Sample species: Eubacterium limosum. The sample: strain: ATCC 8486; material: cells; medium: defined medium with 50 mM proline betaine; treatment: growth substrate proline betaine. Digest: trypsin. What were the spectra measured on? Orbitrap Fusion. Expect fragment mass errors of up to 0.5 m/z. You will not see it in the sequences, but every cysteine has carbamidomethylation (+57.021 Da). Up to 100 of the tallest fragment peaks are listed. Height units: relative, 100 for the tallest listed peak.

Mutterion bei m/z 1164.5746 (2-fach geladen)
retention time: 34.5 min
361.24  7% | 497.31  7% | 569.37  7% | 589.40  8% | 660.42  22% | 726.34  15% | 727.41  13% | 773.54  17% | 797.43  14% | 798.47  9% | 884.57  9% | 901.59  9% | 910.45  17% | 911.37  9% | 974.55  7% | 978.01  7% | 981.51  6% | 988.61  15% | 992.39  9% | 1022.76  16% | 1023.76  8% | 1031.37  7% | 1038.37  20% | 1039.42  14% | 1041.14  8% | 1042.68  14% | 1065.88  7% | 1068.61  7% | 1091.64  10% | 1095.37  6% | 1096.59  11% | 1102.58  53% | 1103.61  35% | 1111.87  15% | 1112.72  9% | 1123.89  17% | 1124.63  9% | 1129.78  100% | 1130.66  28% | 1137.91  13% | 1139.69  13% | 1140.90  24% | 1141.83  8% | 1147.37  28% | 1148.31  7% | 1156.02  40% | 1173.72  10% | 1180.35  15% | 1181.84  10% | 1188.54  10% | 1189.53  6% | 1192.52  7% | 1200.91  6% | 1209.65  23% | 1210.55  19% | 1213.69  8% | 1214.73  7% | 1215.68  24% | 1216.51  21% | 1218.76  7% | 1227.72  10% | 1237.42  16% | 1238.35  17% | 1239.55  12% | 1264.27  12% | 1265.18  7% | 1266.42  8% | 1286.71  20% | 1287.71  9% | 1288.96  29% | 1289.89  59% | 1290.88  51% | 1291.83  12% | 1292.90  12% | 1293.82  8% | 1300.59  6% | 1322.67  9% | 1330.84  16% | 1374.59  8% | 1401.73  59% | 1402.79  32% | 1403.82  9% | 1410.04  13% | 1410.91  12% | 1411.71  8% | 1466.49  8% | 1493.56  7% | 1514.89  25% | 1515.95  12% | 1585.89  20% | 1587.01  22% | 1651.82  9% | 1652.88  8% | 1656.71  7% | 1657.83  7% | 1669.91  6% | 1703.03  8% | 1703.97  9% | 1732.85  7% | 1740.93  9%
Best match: QVNESNAAIDAINSQIADLDAR
Estimated probability: 0.99
PTMs: none
Formula: C95H158N30O38
Explained intensity: 39%
Observed mass: 2327.135 Da
Fragment matches:
ion	m/z
y(3)	361.24
y(5)	589.40
y(6)	660.42
y(7)	773.54
y(8)	901.59
y(9)	988.61
y(10)	1102.58
y(11)	1215.68
y(12)	1286.71
y(13)	1401.73
y(14)	1514.89
y(15)	1585.89
b(7)-NH3	726.34
b(8)-NH3	797.43
b(9)-NH3	910.45
b(11)-NH3	1096.59
b(12)-NH3	1209.65
b(13)-H2O	1322.67
b(16)-NH3	1651.82
precursor-H2O++	1156.02
b(8)-NH3 isotope	798.47
b(9)-NH3 isotope	911.37
y(10) isotope	1103.61
b(12)-NH3 isotope	1210.55
y(11) isotope	1216.51
y(12) isotope	1287.71
y(13) isotope	1402.79
y(14) isotope	1515.95
y(15) isotope	1587.01
b(16)-NH3 isotope	1652.88